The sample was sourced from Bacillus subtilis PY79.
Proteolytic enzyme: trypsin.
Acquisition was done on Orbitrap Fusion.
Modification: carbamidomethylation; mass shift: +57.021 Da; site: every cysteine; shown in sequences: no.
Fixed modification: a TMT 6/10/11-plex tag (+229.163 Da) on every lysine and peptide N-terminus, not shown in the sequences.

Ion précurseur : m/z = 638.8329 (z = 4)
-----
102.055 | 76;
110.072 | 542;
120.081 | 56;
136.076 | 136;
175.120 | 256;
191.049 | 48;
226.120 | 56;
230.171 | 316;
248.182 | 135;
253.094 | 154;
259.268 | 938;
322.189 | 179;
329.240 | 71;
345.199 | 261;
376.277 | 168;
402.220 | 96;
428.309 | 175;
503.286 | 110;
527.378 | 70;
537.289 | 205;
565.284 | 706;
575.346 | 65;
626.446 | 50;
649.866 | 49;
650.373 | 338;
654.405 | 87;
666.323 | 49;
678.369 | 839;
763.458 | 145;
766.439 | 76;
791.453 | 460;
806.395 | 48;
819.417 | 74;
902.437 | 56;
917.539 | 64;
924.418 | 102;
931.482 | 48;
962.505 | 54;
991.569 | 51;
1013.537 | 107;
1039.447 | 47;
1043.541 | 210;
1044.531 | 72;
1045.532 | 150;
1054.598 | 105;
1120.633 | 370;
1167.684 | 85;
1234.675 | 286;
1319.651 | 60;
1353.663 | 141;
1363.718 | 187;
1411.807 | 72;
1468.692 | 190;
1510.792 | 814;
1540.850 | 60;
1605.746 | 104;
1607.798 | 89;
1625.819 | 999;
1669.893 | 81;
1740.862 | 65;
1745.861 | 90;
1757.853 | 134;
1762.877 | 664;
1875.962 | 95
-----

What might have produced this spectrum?
NGYIIHDFENPKQYAER
Est. probability: 90%

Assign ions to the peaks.
y1 175.120; y5 666.323; y7 1120.633; y8 1234.675; y9 1363.718; y10 1510.792; y11 1625.819; y12 1762.877; y13 1875.962; y6-18^2 503.286; y11-18 1607.798; y12-17 1745.861; E immonium 102.055; H immonium 110.072; F immonium 120.081; Y immonium 136.076; tag ion 230.171

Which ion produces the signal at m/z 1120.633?
The ion y7 gives the peak at m/z 1120.633; it corresponds to the last 7 residues (PKQYAER), charge 1+.

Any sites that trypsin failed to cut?
Yes: after K12 (1 in all).